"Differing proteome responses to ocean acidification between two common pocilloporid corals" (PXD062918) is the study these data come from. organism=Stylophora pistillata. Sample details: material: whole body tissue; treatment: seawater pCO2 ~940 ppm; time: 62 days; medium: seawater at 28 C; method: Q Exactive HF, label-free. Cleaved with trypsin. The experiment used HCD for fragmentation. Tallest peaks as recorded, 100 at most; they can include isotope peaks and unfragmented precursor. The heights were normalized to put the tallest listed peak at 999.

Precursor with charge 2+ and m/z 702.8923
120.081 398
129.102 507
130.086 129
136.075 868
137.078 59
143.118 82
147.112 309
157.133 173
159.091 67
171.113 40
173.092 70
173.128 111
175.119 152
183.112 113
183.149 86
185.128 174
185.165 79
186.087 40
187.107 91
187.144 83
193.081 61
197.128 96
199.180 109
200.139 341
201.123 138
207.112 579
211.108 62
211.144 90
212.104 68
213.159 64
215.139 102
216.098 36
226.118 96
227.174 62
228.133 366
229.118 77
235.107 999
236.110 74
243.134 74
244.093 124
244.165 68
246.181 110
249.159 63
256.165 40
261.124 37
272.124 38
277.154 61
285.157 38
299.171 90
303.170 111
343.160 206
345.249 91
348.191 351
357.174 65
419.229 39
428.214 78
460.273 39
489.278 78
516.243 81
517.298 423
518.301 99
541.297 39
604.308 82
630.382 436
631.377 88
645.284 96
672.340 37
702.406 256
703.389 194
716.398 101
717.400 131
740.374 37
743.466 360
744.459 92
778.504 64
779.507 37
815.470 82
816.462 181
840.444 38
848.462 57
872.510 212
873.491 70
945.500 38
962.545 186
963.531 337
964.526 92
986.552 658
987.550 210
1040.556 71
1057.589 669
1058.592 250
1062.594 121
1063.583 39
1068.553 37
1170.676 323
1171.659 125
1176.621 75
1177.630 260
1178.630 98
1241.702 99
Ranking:
1. YALANELLGDVVK (confidence 0.99)
Explained intensity: 60%; Cleavages seen: 12 of 12; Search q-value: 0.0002; Taxon: Stylophora pistillata; Observed mass: 1403.770 Da; Residues the ladder does not order: none
Marked peaks: 129.102: y1-H2O | 130.086: y1-NH3 | 136.075: imm Y | 137.078: imm Y 13C | 143.118: int LG-CO | 147.112: y1 | 157.133: int AL-CO | 171.113: int LG | 185.128: int AL | 186.087: int AN | 199.180: int LL-CO | 207.112: a2 | 215.139: int EL-CO | 216.098: int NE-CO | 227.174: int LL | 235.107: b2 | 236.110: b2 13C | 243.134: int EL | 244.093: int NE | 246.181: y2 | 256.165: int ALA | 272.124: int GDV | 299.171: int LAN | 345.249: y3 | 348.191: b3 | 357.174: int NEL | 419.229: b4 | 428.214: int LANE | 460.273: y4 | 516.243: b5-NH3 | 517.298: y5 | 518.301: y5 13C | 630.382: y6 | 645.284: b6-NH3 | 743.466: y7 | 872.510: y8 | 945.500: b9 | 986.552: y9 | 987.550: y9 13C | 1040.556: y10-NH3 | 1057.589: y10 | 1058.592: y10 13C | 1170.676: y11 | 1241.702: y12
Apparently also in the isolation window: NLDVFVLDNSLR, 2+, precursor 702.88. Ions: 175.119: y1 | 228.133: b2 | 343.160: b3 | 489.278: y4 | 604.308: y5 | 816.462: y7 | 963.531: y8 | 1062.594: y9